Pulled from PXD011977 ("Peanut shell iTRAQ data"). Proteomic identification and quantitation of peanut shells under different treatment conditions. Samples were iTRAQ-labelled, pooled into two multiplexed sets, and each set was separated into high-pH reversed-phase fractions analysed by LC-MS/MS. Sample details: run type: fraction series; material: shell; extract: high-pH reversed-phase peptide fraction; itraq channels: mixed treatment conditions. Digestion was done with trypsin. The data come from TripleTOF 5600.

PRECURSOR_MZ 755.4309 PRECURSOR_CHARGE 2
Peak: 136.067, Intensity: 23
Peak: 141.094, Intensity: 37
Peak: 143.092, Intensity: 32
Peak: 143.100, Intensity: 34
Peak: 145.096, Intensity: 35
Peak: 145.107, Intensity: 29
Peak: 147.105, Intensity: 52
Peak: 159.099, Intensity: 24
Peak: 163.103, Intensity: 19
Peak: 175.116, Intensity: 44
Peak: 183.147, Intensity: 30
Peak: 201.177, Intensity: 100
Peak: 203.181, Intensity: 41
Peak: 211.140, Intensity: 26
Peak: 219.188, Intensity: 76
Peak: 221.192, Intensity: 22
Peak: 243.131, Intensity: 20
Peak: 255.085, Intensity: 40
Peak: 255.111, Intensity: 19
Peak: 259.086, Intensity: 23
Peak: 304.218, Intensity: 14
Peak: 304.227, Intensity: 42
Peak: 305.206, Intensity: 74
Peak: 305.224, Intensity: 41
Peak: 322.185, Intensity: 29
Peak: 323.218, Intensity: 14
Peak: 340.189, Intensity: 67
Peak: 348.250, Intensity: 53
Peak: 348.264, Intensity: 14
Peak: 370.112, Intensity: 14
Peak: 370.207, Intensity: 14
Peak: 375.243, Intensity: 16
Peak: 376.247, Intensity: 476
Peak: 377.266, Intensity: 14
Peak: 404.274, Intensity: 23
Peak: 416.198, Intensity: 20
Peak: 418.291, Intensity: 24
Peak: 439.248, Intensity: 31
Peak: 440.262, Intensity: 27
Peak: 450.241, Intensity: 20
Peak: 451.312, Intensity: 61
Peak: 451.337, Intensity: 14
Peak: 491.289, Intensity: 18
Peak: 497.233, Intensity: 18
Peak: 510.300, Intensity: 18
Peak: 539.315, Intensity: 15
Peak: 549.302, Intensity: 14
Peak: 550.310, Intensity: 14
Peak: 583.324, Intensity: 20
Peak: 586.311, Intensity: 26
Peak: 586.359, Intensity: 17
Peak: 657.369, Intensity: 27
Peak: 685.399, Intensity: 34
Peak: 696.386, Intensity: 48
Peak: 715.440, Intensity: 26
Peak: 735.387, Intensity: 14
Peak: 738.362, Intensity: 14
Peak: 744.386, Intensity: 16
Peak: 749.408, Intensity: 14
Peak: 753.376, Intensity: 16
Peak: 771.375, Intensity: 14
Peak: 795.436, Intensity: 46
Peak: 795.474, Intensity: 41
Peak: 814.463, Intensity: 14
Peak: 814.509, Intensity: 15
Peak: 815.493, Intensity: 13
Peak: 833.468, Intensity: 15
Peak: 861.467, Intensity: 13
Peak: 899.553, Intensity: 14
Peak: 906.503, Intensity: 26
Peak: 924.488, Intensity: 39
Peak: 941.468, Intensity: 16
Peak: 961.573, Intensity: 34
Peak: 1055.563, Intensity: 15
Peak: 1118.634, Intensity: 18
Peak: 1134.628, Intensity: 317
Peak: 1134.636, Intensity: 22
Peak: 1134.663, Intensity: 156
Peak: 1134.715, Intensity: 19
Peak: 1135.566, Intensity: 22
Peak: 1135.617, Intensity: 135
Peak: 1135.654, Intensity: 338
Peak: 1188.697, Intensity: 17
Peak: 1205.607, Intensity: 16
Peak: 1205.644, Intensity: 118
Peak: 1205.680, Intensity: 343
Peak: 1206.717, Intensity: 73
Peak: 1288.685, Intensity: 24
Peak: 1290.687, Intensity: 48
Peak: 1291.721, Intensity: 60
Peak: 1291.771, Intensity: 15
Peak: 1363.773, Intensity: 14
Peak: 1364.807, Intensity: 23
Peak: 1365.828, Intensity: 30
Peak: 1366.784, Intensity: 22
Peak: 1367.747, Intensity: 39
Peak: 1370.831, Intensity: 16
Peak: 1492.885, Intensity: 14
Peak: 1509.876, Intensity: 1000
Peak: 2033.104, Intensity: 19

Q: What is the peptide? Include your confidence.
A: {"(itraq8)-APLEVFVQFR": "99%"}

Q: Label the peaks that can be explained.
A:
175.116: y_1
322.185: y_2
450.241: y_3
696.386: y_5
795.436: y_6
924.488: y_7
1134.628: y_9
376.247: b_1
715.440: b_4
814.509: b_5
961.573: b_6
1188.697: b_8
348.250: a_1
1509.876: parent